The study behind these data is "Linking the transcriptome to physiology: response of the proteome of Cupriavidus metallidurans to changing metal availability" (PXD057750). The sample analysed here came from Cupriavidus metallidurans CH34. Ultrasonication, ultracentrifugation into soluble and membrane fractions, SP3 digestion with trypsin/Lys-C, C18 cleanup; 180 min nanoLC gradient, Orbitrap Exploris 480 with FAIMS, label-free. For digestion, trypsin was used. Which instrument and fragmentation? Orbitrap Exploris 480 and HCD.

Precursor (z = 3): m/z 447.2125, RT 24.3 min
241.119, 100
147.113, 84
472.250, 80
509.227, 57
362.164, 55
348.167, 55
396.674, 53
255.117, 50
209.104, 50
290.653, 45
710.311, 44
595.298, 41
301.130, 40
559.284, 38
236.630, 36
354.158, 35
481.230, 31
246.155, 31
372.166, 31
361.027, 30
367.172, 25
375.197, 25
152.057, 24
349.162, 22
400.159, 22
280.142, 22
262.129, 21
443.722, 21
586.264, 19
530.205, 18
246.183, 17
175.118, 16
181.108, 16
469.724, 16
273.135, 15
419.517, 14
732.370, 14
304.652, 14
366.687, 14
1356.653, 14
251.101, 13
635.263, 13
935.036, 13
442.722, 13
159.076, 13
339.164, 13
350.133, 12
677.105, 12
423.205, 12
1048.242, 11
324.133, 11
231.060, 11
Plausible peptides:
* HAASLDDASPEAR (prob. 0.99)
Modifications: none; Molecular formula: C54H86N18O22; Monoisotopic mass: 1338.6164 Da; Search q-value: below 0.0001; Residues the ladder does not order: H1-A2, L5-D7
Fragment assignments:
241.119, 100 = n/a
147.113, 84 = n/a
472.250, 80 = y4
509.227, 57 = n/a
362.164, 55 = n/a
348.167, 55 = n/a
396.674, 53 = n/a
255.117, 50 = n/a
209.104, 50 = b2
290.653, 45 = n/a
710.311, 44 = b7
595.298, 41 = n/a
301.130, 40 = n/a
559.284, 38 = y5
236.630, 36 = y4^2
354.158, 35 = n/a
481.230, 31 = n/a
246.155, 31 = y2
372.166, 31 = n/a
361.027, 30 = n/a
367.172, 25 = b4
375.197, 25 = y3
152.057, 24 = n/a
349.162, 22 = b4-H2O
400.159, 22 = n/a
280.142, 22 = b3
262.129, 21 = b3-H2O
443.722, 21 = n/a
586.264, 19 = n/a
530.205, 18 = n/a
246.183, 17 = n/a
175.118, 16 = y1
181.108, 16 = a2
469.724, 16 = n/a
273.135, 15 = n/a
419.517, 14 = n/a
732.370, 14 = n/a
304.652, 14 = n/a
366.687, 14 = n/a
1356.653, 14 = n/a
251.101, 13 = n/a
635.263, 13 = n/a
935.036, 13 = n/a
442.722, 13 = n/a
159.076, 13 = n/a
339.164, 13 = n/a
350.133, 12 = n/a
677.105, 12 = n/a
423.205, 12 = n/a
1048.242, 11 = n/a
324.133, 11 = n/a
231.060, 11 = n/a